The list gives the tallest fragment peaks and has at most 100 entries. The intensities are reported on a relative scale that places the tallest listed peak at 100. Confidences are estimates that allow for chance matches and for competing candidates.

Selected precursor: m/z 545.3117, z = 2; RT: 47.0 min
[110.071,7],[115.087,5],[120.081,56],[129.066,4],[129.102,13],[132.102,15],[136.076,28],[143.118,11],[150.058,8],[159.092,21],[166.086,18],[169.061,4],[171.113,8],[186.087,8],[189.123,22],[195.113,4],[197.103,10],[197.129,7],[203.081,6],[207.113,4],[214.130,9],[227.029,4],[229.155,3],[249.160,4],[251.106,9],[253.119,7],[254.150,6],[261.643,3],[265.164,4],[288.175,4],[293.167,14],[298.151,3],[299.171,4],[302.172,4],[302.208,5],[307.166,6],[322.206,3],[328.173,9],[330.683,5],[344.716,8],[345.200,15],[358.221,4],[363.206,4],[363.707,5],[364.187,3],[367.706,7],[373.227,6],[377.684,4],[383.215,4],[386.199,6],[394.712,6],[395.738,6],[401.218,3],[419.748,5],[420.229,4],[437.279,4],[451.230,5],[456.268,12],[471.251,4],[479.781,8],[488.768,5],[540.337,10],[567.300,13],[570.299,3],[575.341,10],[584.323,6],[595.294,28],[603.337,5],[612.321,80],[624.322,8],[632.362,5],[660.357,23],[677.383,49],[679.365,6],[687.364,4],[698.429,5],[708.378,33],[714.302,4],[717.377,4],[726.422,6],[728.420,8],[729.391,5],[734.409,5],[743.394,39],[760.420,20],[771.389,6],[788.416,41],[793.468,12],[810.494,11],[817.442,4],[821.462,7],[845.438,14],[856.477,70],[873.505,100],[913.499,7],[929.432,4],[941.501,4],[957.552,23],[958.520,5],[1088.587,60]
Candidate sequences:
#1 GRNKFGQLGL [firm, 99%]
Mass error: -0.2 ppm; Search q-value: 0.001; Protein: Probable E3 ubiquitin-protein ligase HERC4 (HERC4, Q5GLZ8); Residues: 215-224; Taxon: Homo sapiens
Labelled peaks: 120.08 immonium F, 132.10 y1, 171.11 y2-H2O, 189.12 y2, 197.10 b2-NH3, 214.13 b2, 293.17 b5-H2O++, 299.17 int. GQL, 302.17 b5++, 302.21 y3, 328.17 b3, 330.68 b6++, 386.20 b7-NH3++, 394.71 b7++, 456.27 b4, 471.25 b9-NH3++, 575.34 a5, 603.34 b5, 632.36 a6, 660.36 b6, 760.42 a7, 771.39 b7-NH3, 788.42 b7, 941.50 b9-NH3, 958.52 b9

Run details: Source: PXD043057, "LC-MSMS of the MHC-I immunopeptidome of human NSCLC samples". Taxonomy: Homo sapiens. Conditions of this sample: material: lung tumor tissue; clinical group: non-small cell lung carcinoma; extract: MHC class I immunoprecipitation (W6/32), eluted peptides. The workflow contained no protease digestion step. The data come from orbitrap.